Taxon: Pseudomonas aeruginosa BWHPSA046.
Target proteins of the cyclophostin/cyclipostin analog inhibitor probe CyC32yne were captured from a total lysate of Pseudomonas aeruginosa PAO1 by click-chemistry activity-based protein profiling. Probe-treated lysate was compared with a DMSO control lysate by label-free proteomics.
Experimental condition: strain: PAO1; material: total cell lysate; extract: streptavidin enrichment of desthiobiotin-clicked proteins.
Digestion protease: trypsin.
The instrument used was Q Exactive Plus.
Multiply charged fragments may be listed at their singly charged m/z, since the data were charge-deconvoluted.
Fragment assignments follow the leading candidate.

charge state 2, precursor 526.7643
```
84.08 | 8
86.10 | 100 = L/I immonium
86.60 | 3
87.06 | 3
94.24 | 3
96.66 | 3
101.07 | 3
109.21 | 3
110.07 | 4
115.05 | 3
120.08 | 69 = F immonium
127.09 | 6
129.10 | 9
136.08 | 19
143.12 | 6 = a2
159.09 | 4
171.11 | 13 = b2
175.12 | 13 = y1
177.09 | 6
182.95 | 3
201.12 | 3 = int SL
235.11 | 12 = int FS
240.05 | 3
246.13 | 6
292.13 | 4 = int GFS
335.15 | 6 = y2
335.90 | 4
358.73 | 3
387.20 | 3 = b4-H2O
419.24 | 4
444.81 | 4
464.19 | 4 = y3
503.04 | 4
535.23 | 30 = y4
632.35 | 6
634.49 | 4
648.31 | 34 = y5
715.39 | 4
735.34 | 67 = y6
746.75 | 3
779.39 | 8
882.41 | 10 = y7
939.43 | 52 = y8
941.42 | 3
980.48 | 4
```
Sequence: IGFSLAEC(+57.02)R (confident, 99%)
Modified residues: carbamidomethylation on C8 | Theoretical neutral mass: 1051.5121 Da | Precursor mass error: +1.9 ppm | Share of listed intensity explained: 75% | Bonds covered: 8 of 8 | Observed mass: 1051.514 Da